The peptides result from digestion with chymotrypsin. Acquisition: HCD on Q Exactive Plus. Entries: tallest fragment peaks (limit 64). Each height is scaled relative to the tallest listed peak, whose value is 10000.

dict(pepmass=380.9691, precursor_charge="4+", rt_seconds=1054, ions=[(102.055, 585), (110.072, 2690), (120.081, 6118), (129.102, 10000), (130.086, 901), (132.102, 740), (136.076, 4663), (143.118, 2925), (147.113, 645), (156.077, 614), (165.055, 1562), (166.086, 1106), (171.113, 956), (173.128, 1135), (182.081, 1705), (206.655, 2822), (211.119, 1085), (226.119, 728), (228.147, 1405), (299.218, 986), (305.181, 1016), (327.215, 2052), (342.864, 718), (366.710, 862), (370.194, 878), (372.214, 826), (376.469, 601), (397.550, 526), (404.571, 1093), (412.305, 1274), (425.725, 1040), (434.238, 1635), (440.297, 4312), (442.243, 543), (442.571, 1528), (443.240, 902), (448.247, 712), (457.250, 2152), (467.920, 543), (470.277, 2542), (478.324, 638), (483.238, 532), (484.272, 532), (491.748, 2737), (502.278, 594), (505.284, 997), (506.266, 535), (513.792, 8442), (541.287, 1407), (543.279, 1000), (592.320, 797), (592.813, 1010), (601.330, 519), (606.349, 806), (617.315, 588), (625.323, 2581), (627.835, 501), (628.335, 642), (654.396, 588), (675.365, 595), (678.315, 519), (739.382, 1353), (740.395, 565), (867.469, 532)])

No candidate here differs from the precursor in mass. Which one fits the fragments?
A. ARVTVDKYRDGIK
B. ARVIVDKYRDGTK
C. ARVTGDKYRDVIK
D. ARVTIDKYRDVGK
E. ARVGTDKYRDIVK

B, sequence ARVIVDKYRDGTK. How many b and y ions does each candidate match? 3 for A, 12 for B, 3 for C, 3 for D and 3 for E.

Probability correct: 0.99
Peak identities:
- y1-H2O, 129.102
- imm Y, 136.076
- b4, 440.297
- y8²⁺, 491.748
- b3, 327.215
- y7²⁺, 434.238
- y9²⁺, 541.287
- b2, 228.147
- y6, 739.382
- a4, 412.305
- b2-NH3, 211.119
- y7-NH3²⁺, 425.725
- y3, 305.181
- a3, 299.218
- y1-NH3, 130.086
- y6²⁺, 370.194
- y1, 147.113
- p-H2O⁴⁺, 376.469
- b6, 654.396
- y7, 867.469
- y8-NH3²⁺, 483.238